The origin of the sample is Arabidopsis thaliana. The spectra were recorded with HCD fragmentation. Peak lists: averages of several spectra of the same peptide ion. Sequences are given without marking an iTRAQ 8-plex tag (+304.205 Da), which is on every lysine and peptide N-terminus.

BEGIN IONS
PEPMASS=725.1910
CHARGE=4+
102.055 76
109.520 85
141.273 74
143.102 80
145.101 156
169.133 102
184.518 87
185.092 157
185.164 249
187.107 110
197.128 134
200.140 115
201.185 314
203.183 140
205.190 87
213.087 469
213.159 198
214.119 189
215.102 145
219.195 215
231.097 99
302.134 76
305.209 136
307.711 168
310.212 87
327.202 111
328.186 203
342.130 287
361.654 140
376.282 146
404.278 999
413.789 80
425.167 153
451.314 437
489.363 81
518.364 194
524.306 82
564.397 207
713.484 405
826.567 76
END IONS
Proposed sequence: VLPVIVDVIVNLPDETEAILK - good, 90%
Modified residues: only the fixed ones
Calculated monoisotopic mass: 2896.7350 Da
Cleavages seen: 5 of 20
Taxon: Arabidopsis thaliana
Order taken from the database: L2-V4, V6-I19
Assignments:
m/z 102.055: E immonium
m/z 302.134: int TEA
m/z 305.209: cleaved tag
m/z 310.212: int LPV
m/z 327.202: int IVN
m/z 328.186: int IVD
m/z 342.130: int PDE
m/z 376.282: a1
m/z 404.278: b1
m/z 451.314: y1
m/z 489.363: a2
m/z 524.306: int PVIVD
m/z 564.397: y2
m/z 713.484: b4
m/z 826.567: b5